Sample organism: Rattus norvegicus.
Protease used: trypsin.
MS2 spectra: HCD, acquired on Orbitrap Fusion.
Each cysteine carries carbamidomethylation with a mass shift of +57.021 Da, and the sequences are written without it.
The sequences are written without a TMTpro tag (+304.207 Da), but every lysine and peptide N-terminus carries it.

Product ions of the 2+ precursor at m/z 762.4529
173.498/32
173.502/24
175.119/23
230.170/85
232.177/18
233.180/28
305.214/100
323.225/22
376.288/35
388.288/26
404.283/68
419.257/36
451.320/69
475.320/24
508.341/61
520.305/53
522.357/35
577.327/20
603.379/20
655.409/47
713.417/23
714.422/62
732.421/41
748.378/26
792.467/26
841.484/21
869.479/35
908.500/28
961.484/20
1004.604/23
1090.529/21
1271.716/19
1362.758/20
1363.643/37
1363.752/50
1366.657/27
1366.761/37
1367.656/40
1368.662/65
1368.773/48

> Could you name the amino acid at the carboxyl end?
Lysine, K.

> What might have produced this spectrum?
NTGPAGSIAK (confidence 0.99)

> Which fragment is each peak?
cleaved tag 305.21, b1 419.26, y1 451.32, b2 520.31, y2 522.36, b3 577.33, y8 1004.60
Likely interfering peptide: VAQEHFGK (2+, m/z 762.44): b2 475.32, y2 508.34, b3 603.38, y3 655.41, b4 732.42, y4 792.47, b5 869.48